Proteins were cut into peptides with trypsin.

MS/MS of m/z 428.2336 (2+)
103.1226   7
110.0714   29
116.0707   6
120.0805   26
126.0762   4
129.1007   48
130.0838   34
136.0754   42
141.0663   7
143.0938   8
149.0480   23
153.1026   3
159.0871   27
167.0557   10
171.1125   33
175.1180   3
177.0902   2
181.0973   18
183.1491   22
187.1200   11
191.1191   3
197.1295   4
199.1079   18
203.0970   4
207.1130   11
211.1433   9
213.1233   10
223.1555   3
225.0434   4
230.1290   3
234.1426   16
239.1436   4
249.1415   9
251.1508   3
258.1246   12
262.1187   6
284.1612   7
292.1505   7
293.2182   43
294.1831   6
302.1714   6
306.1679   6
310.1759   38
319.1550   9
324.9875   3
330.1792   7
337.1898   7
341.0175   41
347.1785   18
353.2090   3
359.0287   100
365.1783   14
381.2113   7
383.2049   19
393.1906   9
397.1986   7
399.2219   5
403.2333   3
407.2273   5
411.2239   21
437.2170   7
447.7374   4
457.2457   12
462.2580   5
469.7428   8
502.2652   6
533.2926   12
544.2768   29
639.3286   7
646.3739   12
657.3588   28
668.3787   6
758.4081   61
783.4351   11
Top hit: PTLSFYK 0.99
Molecular formula: C42H62N8O11
Monoisotopic mass: 854.4538 Da
Share of listed intensity explained: 39%
Neutral mass: 854.453 Da
Fragment ions: 758.4081 y6; 129.1007 y1-H2O; 136.0754 imm(Y); 310.1759 y2; 130.0838 y1-NH3; 171.1125 a2; 544.2768 y4; 657.3588 y5; 120.0805 imm(F); 181.0973 b2-H2O; 199.1079 b2; 457.2457 y3; 284.1612 internal-TLS-H2O; 381.2113 b4-H2O; 302.1714 internal-TLS; 294.1831 b3-H2O; 399.2219 b4